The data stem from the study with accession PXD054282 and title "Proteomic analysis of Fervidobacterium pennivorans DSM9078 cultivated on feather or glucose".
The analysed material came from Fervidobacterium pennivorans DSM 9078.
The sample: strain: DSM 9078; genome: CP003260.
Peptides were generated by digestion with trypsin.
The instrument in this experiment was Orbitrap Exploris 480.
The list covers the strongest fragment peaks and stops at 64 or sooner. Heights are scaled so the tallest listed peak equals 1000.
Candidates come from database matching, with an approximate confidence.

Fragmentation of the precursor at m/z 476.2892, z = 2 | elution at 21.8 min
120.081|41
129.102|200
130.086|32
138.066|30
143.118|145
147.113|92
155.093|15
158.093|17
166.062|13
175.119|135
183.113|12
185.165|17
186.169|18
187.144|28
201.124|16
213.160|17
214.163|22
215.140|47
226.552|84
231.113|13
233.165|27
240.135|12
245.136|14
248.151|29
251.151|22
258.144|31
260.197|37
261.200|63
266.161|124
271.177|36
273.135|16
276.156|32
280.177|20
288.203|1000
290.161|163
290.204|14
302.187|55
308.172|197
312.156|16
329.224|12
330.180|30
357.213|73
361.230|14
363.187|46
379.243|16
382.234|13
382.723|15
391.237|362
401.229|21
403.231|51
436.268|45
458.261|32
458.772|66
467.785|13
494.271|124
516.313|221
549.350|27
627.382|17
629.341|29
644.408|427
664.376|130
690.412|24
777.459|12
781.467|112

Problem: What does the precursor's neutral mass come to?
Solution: That works out to 950.564 Da: (m/z − 1.00728) × 2.

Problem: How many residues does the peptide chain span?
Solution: Residues: 8.

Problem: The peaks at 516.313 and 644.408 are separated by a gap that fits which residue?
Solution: Peak-to-peak difference 128.095; matches lysine (K), residue mass 128.095.

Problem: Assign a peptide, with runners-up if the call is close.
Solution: GLHKLDLR
Posterior probability: 99%
Alternatives: none found

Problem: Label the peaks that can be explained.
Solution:
143.118,a2
158.093,y1-NH3
175.119,y1
251.151,internal-LH
266.161,internal-HK
271.177,y2-NH3
280.177,a3
288.203,y2
290.161,b3-H2O
308.172,b3
357.213,internal-KLD
379.243,internal-LHK
382.234,y6-H2O 2+
382.723,y6-NH3 2+
391.237,y6 2+
403.231,y3
436.268,b4
494.271,internal-HKLD
516.313,y4
549.350,b5
627.382,y5-NH3
644.408,y5
664.376,b6
777.459,b7
781.467,y6

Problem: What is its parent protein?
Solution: 3-oxoacyl-(Acyl-carrier-protein) synthase III (Ferpe_0636, H9UB72), residues 209 to 216.